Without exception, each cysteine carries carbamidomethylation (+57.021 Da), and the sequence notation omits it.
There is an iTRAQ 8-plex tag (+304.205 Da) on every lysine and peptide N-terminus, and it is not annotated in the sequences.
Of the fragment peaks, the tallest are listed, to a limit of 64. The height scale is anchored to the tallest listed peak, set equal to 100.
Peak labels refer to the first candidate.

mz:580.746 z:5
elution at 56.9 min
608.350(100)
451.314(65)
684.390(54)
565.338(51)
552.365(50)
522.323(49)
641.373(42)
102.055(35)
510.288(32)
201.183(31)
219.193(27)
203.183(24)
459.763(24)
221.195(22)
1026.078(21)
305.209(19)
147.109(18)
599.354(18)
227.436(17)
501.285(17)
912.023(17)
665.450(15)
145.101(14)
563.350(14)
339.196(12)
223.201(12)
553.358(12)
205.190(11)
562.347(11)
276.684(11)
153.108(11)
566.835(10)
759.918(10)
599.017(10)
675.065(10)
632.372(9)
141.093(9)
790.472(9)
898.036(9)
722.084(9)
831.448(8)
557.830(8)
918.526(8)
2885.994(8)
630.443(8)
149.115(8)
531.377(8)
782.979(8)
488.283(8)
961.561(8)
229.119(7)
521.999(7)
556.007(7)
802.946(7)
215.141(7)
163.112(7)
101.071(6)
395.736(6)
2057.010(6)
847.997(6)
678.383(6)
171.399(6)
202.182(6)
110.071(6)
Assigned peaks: 101.07 imm(Q), 102.06 imm(E), 229.12 EV internal, 276.68 y2++, 305.21 cleaved tag, 339.20 b3++, 395.74 b4++, 451.31 y1, 459.76 b5++, 501.29 b6-H2O++, 510.29 b6++, 522.32 b8+++, 552.37 y2, 557.83 b7-H2O++, 562.35 KE internal, 565.34 b9+++, 566.84 b7++, 608.35 b10+++, 641.37 b11+++, 665.45 y3, 684.39 b12+++, 722.08 b13+++, 782.98 b8++, 790.47 b4, 912.02 b10++, 918.53 b5, 961.56 b11++, 1026.08 b12++
Sequences that fit: {"RSEIQTLKEEVELALTK": "99%"}
Molecular formula: C107[13C]21H223N32[15N]3O39 | Monoisotopic mass: 2898.7158 Da | Intensity explained: 63% | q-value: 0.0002 | Measured neutral mass: 2898.694 Da | Order not shown by the fragments: R1-E3

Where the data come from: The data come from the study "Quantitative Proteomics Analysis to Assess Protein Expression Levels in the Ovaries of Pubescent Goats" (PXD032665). The sample derives from Capra hircus. Conditions of this sample: strain: Anhui white goat; material: ovary; itraq mix: prepubertal and pubertal ovaries. Protein digestion was performed with trypsin. What were the spectra measured on? Q Exactive HF.